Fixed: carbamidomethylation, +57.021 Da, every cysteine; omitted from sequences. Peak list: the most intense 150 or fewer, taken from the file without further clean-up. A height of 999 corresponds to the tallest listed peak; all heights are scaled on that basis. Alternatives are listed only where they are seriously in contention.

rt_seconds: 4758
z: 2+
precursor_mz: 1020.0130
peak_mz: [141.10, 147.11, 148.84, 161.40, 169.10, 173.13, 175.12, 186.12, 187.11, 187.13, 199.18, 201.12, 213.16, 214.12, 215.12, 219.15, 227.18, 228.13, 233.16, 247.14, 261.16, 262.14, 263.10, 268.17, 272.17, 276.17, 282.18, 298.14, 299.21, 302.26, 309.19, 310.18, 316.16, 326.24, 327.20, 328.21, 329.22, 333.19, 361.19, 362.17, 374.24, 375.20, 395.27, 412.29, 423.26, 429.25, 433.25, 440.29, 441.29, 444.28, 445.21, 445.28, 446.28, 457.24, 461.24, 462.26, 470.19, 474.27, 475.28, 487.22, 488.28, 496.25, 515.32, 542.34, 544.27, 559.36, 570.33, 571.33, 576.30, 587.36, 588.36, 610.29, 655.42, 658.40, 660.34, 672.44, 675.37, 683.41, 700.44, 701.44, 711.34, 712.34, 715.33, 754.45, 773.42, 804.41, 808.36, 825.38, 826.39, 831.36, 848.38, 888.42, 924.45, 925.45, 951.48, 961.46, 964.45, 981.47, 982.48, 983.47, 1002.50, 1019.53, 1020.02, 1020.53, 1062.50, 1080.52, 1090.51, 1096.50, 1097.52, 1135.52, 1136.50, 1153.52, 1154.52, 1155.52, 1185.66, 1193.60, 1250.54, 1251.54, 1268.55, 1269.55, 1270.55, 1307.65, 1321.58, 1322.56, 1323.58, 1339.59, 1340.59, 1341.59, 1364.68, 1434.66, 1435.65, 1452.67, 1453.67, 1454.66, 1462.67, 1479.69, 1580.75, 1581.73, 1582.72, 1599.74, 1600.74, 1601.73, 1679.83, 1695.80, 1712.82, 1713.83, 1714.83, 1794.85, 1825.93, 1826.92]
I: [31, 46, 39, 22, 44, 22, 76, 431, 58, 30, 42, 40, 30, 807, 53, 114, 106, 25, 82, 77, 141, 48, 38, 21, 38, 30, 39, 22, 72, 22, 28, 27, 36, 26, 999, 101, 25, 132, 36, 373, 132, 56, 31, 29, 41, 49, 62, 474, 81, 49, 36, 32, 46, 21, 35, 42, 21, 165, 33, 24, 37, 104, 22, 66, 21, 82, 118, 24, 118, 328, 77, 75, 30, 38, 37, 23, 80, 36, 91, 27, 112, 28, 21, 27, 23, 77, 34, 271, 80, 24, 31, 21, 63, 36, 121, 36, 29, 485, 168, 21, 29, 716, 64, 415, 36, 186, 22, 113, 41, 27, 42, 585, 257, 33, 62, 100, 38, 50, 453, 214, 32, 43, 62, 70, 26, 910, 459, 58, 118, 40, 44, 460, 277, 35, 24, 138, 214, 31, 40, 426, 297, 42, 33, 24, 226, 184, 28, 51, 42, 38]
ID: NVILFIADGN[Deamidated]GVNTNYGTR
P(correct): 0.99
Formula: C89H139N25O30 | Monoisotopic mass: 2038.0120 Da | Precursor error: -0.3 ppm | Share of listed intensity explained: 70% | Bonds covered: 17 of 18 | Protein: alkaline phosphatase (Esi_0002_0097, D7FQ12) | Protein positions: 48-66 | Measured neutral mass: 2038.011 Da
Ion assignments: 175.12 is y1; 186.12 is a2; 187.13 is a2 13C; 199.18 is IL-CO internal; 213.16 is VI internal; 214.12 is b2; 215.12 is b2 13C; 227.18 is IL internal; 233.16 is LF-CO internal; 261.16 is LF internal; 276.17 is y2; 299.21 is a3; 309.19 is b3-H2O; 310.18 is b3-NH3; 316.16 is y3-NH3; 326.24 is VIL internal; 327.20 is b3; 328.21 is b3 13C; 333.19 is y3; 374.24 is ILF internal; 412.29 is a4; 423.26 is b4-NH3; 440.29 is b4; 441.29 is b4 13C; 445.28 is LFIA internal; 496.25 is y4; 559.36 is a5; 570.33 is b5-NH3; 571.33 is b5-NH3 13C; 587.36 is b5; 588.36 is b5 13C; 610.29 is y5; 683.41 is b6-NH3; 700.44 is b6; 701.44 is b6 13C; 711.34 is y6; 712.34 is y6 13C; 754.45 is b7-NH3; 808.36 is y7-NH3; 825.38 is y7; 826.39 is y7 13C; 924.45 is y8; 964.45 is y9-NH3; 981.47 is y9; 982.48 is y9 13C; 1020.02 is prec++; 1096.50 is y10; 1135.52 is y11-H2O; 1136.50 is y11-NH3; 1153.52 is y11; 1154.52 is y11 13C; 1250.54 is y12-H2O; 1251.54 is y12-H2O 13C; 1268.55 is y12; 1269.55 is y12 13C; 1270.55 is y12 13C2; 1321.58 is y13-H2O; 1322.56 is y13-NH3; 1323.58 is y13-NH3 13C; 1339.59 is y13; 1340.59 is y13 13C; 1341.59 is y13 13C2; 1434.66 is y14-H2O; 1435.65 is y14-NH3; 1452.67 is y14; 1453.67 is y14 13C; 1581.73 is y15-H2O; 1582.72 is y15-NH3; 1599.74 is y15; 1600.74 is y15 13C; 1601.73 is y15 13C2; 1695.80 is y16-NH3; 1712.82 is y16; 1713.83 is y16 13C; 1714.83 is y16 13C2

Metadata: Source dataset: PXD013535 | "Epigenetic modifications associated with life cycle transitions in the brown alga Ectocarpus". Organism: Ectocarpus siliculosus. Conditions of this sample: strain: Ec32; material: histones from isolated nuclei; extract: acid-extracted histones, SDS-PAGE gel band, protease digest. Digest: trypsin. Spectra were acquired by HCD fragmentation; the instrument was Q Exactive HF-X.